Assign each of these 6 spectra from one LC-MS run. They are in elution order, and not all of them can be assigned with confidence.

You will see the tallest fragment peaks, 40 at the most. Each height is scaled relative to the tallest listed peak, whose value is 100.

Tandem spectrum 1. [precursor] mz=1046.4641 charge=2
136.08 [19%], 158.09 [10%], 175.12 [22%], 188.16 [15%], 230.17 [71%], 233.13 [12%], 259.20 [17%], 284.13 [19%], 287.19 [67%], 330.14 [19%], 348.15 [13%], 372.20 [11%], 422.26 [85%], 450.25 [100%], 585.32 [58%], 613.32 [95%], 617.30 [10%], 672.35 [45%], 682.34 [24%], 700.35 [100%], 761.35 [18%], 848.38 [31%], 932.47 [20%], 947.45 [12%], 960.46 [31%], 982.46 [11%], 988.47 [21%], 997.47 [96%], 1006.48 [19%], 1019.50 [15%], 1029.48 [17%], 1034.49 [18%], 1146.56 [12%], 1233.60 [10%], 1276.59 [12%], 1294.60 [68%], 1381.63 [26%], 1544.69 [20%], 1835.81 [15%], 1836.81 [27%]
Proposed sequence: [+229.1629]-GYYSPYSVSGSGS[+79.9663]TAGSR
How sure: doubtful
Other candidates: [+229.1629]-GYYSPYSVSGS[+79.9663]GSTAGSR, doubtful; [+229.1629]-GYYSPYSVSGSGSTAGS[+79.9663]R, doubtful
Protein's organism: Homo sapiens
Neutral mass: 2090.914 Da
Peaks accounted for under the best match: 136.08 is immonium Y, 158.09 is y1-NH3, 175.12 is y1, 230.17 is whole tag, 259.20 is a1, 287.19 is b1, 330.14 is internal-YSP-H2O, 348.15 is internal-YSP, 372.20 is y4-H2O, 422.26 is a2, 450.25 is b2, 585.32 is a3, 613.32 is b3, 617.30 is y7-H3PO4, 672.35 is a4, 682.34 is b4-H2O, 700.35 is b4, 761.35 is y9-H3PO4, 848.38 is y10-H3PO4, 932.47 is a6, 947.45 is y11-H3PO4, 960.46 is b6, 997.47 is parent-H3PO4^2, 1029.48 is b7-H2O, 1034.49 is y12-H3PO4, 1146.56 is b8, 1233.60 is b9, 1294.60 is y14-H3PO4, 1381.63 is y15-H3PO4, 1544.69 is y16-H3PO4

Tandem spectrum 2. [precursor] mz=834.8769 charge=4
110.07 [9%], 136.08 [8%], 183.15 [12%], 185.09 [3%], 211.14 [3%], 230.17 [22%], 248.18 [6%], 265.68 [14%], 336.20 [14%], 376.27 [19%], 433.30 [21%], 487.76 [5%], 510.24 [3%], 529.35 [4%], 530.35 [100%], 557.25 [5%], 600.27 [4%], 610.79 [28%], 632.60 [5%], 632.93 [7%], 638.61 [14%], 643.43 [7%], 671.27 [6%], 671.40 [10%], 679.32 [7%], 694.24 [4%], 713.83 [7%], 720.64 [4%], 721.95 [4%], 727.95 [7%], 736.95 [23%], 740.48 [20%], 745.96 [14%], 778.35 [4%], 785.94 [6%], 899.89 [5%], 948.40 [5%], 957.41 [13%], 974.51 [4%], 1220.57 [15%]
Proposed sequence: [+229.1629]-GRLDSSEMDHS[+79.9663]ENEDYTM[+15.9949]SSPLPGK[+229.1629]
How sure: confident
Other candidates: none close
PTMs: a TMT 6/10/11-plex tag on the N-terminus, phosphorylation on S11, oxidation on M18 and a TMT 6/10/11-plex tag on K25
Chemical formula: C129[13C]8H217N34[15N]2O54PS2
Calculated monoisotopic mass: 3335.4729 Da
Share of listed intensity explained: 76%
Protein's organism: Homo sapiens
Neutral mass: 3335.478 Da
Peaks accounted for: 110.07 is immonium H, 136.08 is immonium Y, 183.15 is internal-PL-CO, 185.09 is internal-SP, 211.14 is internal-PL, 230.17 is whole tag, 265.68 is y3^2, 336.20 is b4^2, 376.27 is y1, 433.30 is y2, 487.76 is b7^2, 530.35 is y3, 610.79 is b9^2, 643.43 is y4, 671.27 is b15^3, 671.40 is b4, 679.32 is b10^2, 713.83 is b11-H3PO4^2, 740.48 is y5, 778.35 is b12-H3PO4^2, 899.89 is b14-H3PO4^2, 957.41 is b15-H3PO4^2, 974.51 is b7, 1220.57 is b9

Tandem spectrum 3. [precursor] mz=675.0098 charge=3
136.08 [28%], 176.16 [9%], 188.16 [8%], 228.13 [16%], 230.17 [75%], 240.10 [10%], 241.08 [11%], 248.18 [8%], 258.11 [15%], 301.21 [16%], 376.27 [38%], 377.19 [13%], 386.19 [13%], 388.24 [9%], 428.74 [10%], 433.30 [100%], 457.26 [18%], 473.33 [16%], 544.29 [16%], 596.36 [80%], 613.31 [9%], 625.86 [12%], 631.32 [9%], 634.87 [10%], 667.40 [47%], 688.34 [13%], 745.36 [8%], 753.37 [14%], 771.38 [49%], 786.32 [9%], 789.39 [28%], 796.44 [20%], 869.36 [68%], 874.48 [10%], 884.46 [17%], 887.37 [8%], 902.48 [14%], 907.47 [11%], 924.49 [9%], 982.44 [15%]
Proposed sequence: [+229.1629]-ASS[+79.9663]SSGTIVQEAYGK[+229.1629]
How sure: tentative
Other candidates: [+229.1629]-ASSS[+79.9663]SGTIVQEAYGK[+229.1629], doubtful; [+229.1629]-ASSSS[+79.9663]GTIVQEAYGK[+229.1629], doubtful
Protein's organism: Homo sapiens
Neutral mass: 2022.008 Da
Peaks accounted for under the best match: 136.08 is immonium Y, 228.13 is internal-VQ, 230.17 is whole tag, 240.10 is internal-QE-H2O, 258.11 is internal-QE, 301.21 is b1, 376.27 is y1, 388.24 is b2, 433.30 is y2, 457.26 is b3-H3PO4, 544.29 is b4-H3PO4, 596.36 is y3, 631.32 is b5-H3PO4, 667.40 is y4, 688.34 is b6-H3PO4, 786.32 is b6, 789.39 is b7-H3PO4, 796.44 is y5, 869.36 is b7-H2O, 887.37 is b7, 902.48 is b8-H3PO4, 907.47 is y6-NH3, 924.49 is y6, 982.44 is b8-H2O

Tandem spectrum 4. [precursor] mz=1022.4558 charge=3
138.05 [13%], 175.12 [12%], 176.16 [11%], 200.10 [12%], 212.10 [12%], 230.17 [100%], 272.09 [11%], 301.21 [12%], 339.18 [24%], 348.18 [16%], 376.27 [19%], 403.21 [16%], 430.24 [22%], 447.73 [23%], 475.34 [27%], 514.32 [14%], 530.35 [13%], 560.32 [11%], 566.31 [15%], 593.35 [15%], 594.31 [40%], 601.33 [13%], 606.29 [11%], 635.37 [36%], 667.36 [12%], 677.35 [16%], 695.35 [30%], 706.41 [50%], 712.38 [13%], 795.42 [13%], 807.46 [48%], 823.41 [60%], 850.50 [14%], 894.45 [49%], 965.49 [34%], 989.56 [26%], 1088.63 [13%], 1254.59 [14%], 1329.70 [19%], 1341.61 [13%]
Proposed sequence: [+229.1629]-GGSYTQAASSDSAQGS[+79.9663]DVS[+79.9663]LTAC[+57.0215]K[+229.1629]V
How sure: leaning
Other candidates: [+229.1629]-GGSYTQAASSDS[+79.9663]AQGSDVS[+79.9663]LTAC[+57.0215]K[+229.1629]V, doubtful
Protein's organism: Homo sapiens
Neutral mass: 3064.346 Da
Peaks accounted for under the best match: 200.10 is internal-QA, 230.17 is whole tag, 475.34 is y2, 566.31 is a4, 594.31 is b4, 635.37 is y3, 677.35 is b5-H2O, 695.35 is b5, 706.41 is y4, 795.42 is a6, 807.46 is y5, 823.41 is b6, 894.45 is b7, 965.49 is b8, 989.56 is y7-H3PO4, 1088.63 is y8-H3PO4, 1254.59 is b11, 1341.61 is b12

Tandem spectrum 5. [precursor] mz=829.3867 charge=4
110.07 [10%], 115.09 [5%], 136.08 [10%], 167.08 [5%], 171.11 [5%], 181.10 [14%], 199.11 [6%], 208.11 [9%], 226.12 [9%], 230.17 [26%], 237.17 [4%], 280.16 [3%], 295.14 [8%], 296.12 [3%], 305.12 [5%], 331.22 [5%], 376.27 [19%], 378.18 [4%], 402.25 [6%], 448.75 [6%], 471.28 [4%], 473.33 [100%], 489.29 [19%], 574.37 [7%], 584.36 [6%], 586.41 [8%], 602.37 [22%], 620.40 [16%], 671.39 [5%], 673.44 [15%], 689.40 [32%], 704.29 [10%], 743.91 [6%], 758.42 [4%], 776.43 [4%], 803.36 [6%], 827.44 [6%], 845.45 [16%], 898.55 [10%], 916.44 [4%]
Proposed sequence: [+229.1629]-TASISSS[+79.9663]PSEGT[+79.9663]PTVGSYGC[+57.0215]TPQSLPK[+229.1629]
How sure: doubtful
Other candidates: [+229.1629]-TASISSS[+79.9663]PSEGTPTVGSYGC[+57.0215]T[+79.9663]PQSLPK[+229.1629], doubtful; [+229.1629]-TASISSS[+79.9663]PS[+79.9663]EGTPTVGSYGC[+57.0215]TPQSLPK[+229.1629], doubtful; [+229.1629]-TASISSS[+79.9663]PSEGTPTVGS[+79.9663]YGC[+57.0215]TPQSLPK[+229.1629], doubtful
Neutral mass: 3313.518 Da
Peaks accounted for under the best match: 136.08 is immonium Y, 171.11 is internal-PT-CO, 181.10 is internal-PT-H2O, 199.11 is internal-PT, 226.12 is internal-PQ, 230.17 is whole tag, 237.17 is y2^2, 331.22 is b1, 376.27 is y1, 402.25 is b2, 471.28 is b3-H2O, 473.33 is y2, 489.29 is b3, 574.37 is a4, 584.36 is b4-H2O, 586.41 is y3, 602.37 is b4, 671.39 is b5-H2O, 673.44 is y4, 689.40 is b5, 758.42 is b6-H2O, 776.43 is b6, 845.45 is b7-H3PO4, 898.55 is y6

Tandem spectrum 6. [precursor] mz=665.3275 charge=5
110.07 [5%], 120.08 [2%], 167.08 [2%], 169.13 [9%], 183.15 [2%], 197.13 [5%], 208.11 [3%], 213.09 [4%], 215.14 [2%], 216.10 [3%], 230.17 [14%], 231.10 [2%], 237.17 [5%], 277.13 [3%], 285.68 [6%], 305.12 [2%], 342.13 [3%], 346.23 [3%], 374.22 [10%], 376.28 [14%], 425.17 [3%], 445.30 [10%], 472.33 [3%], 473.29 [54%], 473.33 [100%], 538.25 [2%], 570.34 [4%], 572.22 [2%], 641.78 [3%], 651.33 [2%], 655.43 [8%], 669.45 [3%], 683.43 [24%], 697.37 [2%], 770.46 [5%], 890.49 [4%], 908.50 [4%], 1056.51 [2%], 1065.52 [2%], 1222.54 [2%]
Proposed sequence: [+229.1629]-GSVPLSSS[+79.9663]PPATHFPDETEIT[+79.9663]NPVPK[+229.1629]
How sure: doubtful
Other candidates: [+229.1629]-GSVPLSS[+79.9663]S[+79.9663]PPATHFPDETEITNPVPK[+229.1629], doubtful; [+229.1629]-GSVPLSSS[+79.9663]PPATHFPDET[+79.9663]EITNPVPK[+229.1629], doubtful; [+229.1629]-GSVPLSSS[+79.9663]PPAT[+79.9663]HFPDETEITNPVPK[+229.1629], doubtful
Neutral mass: 3321.601 Da
Peaks accounted for under the best match: 110.07 is immonium H, 120.08 is immonium F, 169.13 is internal-VP-CO, 197.13 is internal-VP, 213.09 is internal-PD, 230.17 is whole tag, 231.10 is internal-ET, 237.17 is y2^2, 342.13 is internal-PDE, 346.23 is a2, 374.22 is b2, 376.28 is y1, 445.30 is a3, 473.29 is b3, 473.33 is y2, 570.34 is b4, 572.22 is internal-PDETE, 651.33 is internal-PPATHF, 655.43 is a5, 669.45 is y4, 683.43 is b5, 770.46 is b6

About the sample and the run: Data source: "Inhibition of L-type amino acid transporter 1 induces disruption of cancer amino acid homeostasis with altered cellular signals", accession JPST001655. The sample material stems from Homo sapiens. The sample: material: biliary tract cancer cells; strain: KKU-213; time: 30 min; extract: Fe(III)-IMAC phosphopeptide enrichment. The enzyme used for digestion was trypsin. The peptides were measured on Q Exactive.